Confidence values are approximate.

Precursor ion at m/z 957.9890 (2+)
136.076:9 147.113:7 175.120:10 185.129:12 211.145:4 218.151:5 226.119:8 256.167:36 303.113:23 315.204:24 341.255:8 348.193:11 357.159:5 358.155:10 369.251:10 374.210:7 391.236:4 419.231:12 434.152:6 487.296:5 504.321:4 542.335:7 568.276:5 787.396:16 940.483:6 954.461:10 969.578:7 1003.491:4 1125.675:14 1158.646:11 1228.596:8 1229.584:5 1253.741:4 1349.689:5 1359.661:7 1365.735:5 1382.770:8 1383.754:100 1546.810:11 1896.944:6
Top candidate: MGNMVEQGVQSLVNLPAK [very high]
Elemental formula: C81H139N23O26S2
Theoretical neutral mass: 1913.9703 Da
Mass error: -3.6 ppm
Share of listed intensity explained: 23%
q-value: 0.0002
Protein match: Zinc metalloprotease Rip1 (rip1, A0ABY3YXS0)
Residues: 284-301
Species: Streptomyces rimosus
Precursor neutral mass: 1913.963 Da
Marked peaks:
315.204 y3+
303.113 b3+
1125.675 y11+
1382.770 y13+
542.335 y5+
969.578 y9+
147.113 y1+
434.152 b4+
1365.735 y13-NH3+
218.151 y2+

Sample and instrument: The biological source of the sample is Streptomyces rimosus subsp. rimosus. Enzyme: trypsin. Acquisition was done on Q Exactive HF. Fragment peaks have been charge-reduced to 1+ wherever their charge could be determined.